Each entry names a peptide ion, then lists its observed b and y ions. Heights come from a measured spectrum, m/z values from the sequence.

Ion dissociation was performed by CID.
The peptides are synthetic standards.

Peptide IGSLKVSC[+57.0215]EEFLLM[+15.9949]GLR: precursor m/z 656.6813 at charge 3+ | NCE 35
246.63=3 (y4(2+))
250.17=3 (b5(2+))
258.14=14 (b3)
288.20=104 (y2)
299.70=2 (b6(2+))
303.18=86 (y5(2+))
343.22=14 (b7(2+))
345.22=539 (y3)
359.72=80 (y6(2+))
371.23=29 (b4)
423.23=7 (b8(2+))
433.25=169 (y7(2+))
487.75=64 (b9(2+))
492.26=596 (y4)
497.77=31 (y8(2+))
499.32=87 (b5)
562.29=11 (y9(2+))
598.39=149 (b6)
605.34=999 (y5)
625.81=301 (b11(2+))
642.31=132 (y10(2+))
682.35=288 (b12(2+))
685.42=63 (b7)
685.83=63 (y11(2+))
718.43=455 (y6)
735.36=23 (y12(2+))
738.89=391 (b13(2+))
799.41=61 (y13(2+))
812.41=647 (b14(2+))
840.92=284 (b15(2+))
845.45=46 (b8)
855.95=121 (y14(2+))
865.50=314 (y7)
899.47=169 (y15(2+))
927.98=145 (y16(2+))
974.50=54 (b9)
994.54=60 (y8)
1103.54=120 (b10)
1123.58=17 (y9)
1250.61=67 (b11)
1283.61=1 (y10)
1363.69=38 (b12)
1370.64=1 (y11)
1476.78=4 (b13)
1623.81=1 (b14)
1680.83=1 (b15)

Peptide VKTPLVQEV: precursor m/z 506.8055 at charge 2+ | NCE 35
228.17=555 (b2)
247.13=117 (y2)
270.18=1 (b5(2+))
319.72=9 (b6(2+))
329.22=309 (b3)
375.19=617 (y3)
383.74=45 (b7(2+))
426.27=35 (b4)
448.27=667 (b8(2+))
457.27=48 (y8(2+))
474.26=229 (y4)
539.36=154 (b5)
587.34=50 (y5)
638.42=677 (b6)
684.39=515 (y6)
766.48=354 (b7)
785.44=999 (y7)
895.52=188 (b8)
913.54=62 (y8)

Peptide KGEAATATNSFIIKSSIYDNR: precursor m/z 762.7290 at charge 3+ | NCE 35
229.12=24 (b5(2+))
284.13=16 (y4(2+))
289.16=314 (y2)
315.17=30 (b3)
365.69=17 (b8(2+))
384.19=12 (y6(2+))
386.20=61 (b4)
404.19=53 (y3)
457.24=68 (b5)
466.23=32 (b10(2+))
491.75=80 (y8(2+))
548.29=97 (y9(2+))
558.29=75 (b6)
567.25=116 (y4)
596.30=91 (b12(2+))
629.33=96 (b7)
678.37=70 (y11(2+))
721.89=247 (y12(2+))
730.37=999 (b8)
767.37=35 (y6)
778.91=34 (y13(2+))
829.43=80 (y14(2+))
844.42=61 (b9)
854.40=738 (y7)
860.47=71 (b17(2+))
864.95=103 (y15(2+))
915.47=239 (y16(2+))
931.45=104 (b10)
950.99=134 (y17(2+))
982.50=316 (y8)
986.51=170 (y18(2+))
999.51=601 (b19(2+))
1056.53=114 (b20(2+))
1078.52=162 (b11)
1079.54=509 (y20(2+))
1095.58=168 (y9)
1191.60=185 (b12)
1208.66=34 (y10)
1304.68=102 (b13)
1355.73=7 (y11)
1432.78=2 (b14)
1442.76=5 (y12)
1728.89=3 (y15)
1972.01=2 (y18)

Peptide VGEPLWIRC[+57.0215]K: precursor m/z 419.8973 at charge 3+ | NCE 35
147.11=1 (y1)
154.08=1 (y2(2+))
157.10=57 (b2)
232.13=1 (y3(2+))
286.14=63 (b3)
288.67=17 (y4(2+))
307.14=3 (y2)
381.71=16 (y5(2+))
383.19=3 (b4)
438.25=4 (y6(2+))
463.24=5 (y3)
476.27=8 (b8(2+))
486.78=426 (y7(2+))
496.28=5 (b5)
551.30=274 (y8(2+))
576.33=5 (y4)
579.81=999 (y9(2+))
682.36=2 (b6)
762.41=4 (y5)
795.44=1 (b7)
972.54=1 (y7)

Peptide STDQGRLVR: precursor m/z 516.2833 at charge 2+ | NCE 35
175.12=28 (y1)
189.09=2 (b2)
272.19=3 (y4(2+))
274.19=8 (y2)
300.70=5 (y5(2+))
304.11=2 (b3)
364.73=999 (y6(2+))
379.69=1 (b7(2+))
387.27=12 (y3)
422.24=177 (y7(2+))
429.23=6 (b8(2+))
432.17=4 (b4)
472.77=11 (y8(2+))
543.37=3 (y4)
600.39=8 (y5)
645.30=11 (b6)
728.45=3 (y6)
758.38=6 (b7)
843.48=3 (y7)
857.45=32 (b8)
944.53=1 (y8)

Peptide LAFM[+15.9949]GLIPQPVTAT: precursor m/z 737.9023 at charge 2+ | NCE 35
292.15=15 (y3)
332.20=7 (b3)
391.22=2 (y4)
479.23=12 (b4)
488.27=112 (y5)
536.25=13 (b5)
616.33=12 (y6)
649.34=351 (b6)
713.38=897 (y7)
762.42=999 (b7)
826.47=324 (y8)
859.47=12 (b8)
939.55=2 (y9)
987.53=170 (b9)
996.57=11 (y10)
1084.59=2 (b10)
1143.61=12 (y11)
1183.65=83 (b11)
1284.70=26 (b12)
1355.74=3 (b13)
1361.71=1 (y13)

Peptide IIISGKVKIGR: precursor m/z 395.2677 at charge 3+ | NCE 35
173.12=7 (y3(2+))
175.12=77 (y1)
227.18=125 (b2)
232.14=7 (y2)
237.16=7 (y4(2+))
286.70=17 (y5(2+))
306.71=17 (b6(2+))
340.26=15 (b3)
345.22=17 (y3)
350.75=25 (y6(2+))
356.24=28 (b7(2+))
379.26=41 (y7(2+))
420.29=4 (b8(2+))
422.77=133 (y8(2+))
427.29=17 (b4)
473.32=65 (y4)
476.83=24 (b9(2+))
479.31=999 (y9(2+))
484.31=19 (b5)
505.34=91 (b10(2+))
535.86=140 (y10(2+))
572.39=109 (y5)
612.41=5 (b6)
700.48=2 (y6)
711.48=1 (b7)
757.50=9 (y7)
839.57=1 (b8)
844.54=1 (y8)
952.66=1 (b9)